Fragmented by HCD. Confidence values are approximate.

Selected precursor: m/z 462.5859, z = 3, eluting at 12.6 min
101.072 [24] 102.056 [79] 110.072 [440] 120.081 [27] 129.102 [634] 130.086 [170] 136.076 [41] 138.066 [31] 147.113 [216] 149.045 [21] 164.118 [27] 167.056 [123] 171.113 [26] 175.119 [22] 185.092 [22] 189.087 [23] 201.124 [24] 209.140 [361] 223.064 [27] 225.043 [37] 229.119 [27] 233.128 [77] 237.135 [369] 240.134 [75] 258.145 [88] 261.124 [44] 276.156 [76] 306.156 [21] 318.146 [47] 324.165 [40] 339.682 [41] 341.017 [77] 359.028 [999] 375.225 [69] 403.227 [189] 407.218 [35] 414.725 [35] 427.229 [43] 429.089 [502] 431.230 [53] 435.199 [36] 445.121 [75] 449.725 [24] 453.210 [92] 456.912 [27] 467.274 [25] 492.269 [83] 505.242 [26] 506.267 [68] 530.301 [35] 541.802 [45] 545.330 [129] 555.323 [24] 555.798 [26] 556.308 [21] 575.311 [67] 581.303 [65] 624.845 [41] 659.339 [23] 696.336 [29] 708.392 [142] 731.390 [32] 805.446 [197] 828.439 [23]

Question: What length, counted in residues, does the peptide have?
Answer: 12 amino acid residues.

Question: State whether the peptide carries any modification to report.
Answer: No modification to report.

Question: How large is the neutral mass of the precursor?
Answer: The expression (m/z − 1.00728) × 3 evaluates to 1384.736 Da.

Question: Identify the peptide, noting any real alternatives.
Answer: HVSEKPYGIVEK
Confidence: near certain, 99%
Could also be: -

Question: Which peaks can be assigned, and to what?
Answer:
102.056 imm. E
110.072 imm. H
129.102 y1-H2O
130.086 y1-NH3
136.076 imm. Y
147.113 y1
171.113 internal GI
201.124 internal VE-CO
209.140 a2
229.119 internal VE
233.128 internal PY-CO
237.135 b2
258.145 y2-H2O
261.124 internal PY
276.156 y2
306.156 b3-H2O
318.146 internal PYG
324.165 b3
339.682 b6 2+
375.225 y3
403.227 y7 2+
431.230 internal PYGI
435.199 b4-H2O
449.725 b8 2+
453.210 b4
456.912 precursor-NH3 3+
467.274 y8 2+
506.267 b9 2+
530.301 internal PYGIV
545.330 y5
555.798 b10 2+
575.311 y10 2+
581.303 b5
624.845 y11 2+
659.339 internal PYGIVE
708.392 y6
805.446 y7

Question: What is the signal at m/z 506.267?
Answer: m/z 506.267 is identified as b9 2+, representing the first 9 residues (HVSEKPYGI), charge 2+.